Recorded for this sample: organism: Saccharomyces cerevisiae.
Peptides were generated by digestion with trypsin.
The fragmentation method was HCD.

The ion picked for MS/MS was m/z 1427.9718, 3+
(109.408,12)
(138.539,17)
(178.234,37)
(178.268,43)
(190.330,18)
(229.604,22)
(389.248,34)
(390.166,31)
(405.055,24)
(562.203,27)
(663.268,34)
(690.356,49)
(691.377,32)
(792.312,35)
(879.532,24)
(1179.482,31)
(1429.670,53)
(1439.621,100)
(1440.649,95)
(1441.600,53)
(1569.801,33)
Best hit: DGPYETFQGSPASQGILQFDM[+15.9949]WDQKPYGMWDWDTLR
Probability correct: 55%
Could also be: none
Measured neutral mass: 4280.894 Da
Peaks accounted for: 389.248 [y(3)+], 562.203 [b(5)+], 663.268 [b(6)+], 690.356 [y(5)+], 792.312 [b(7)-H2O+], 1179.482 [b(11)+], 1439.621 [y(11)+]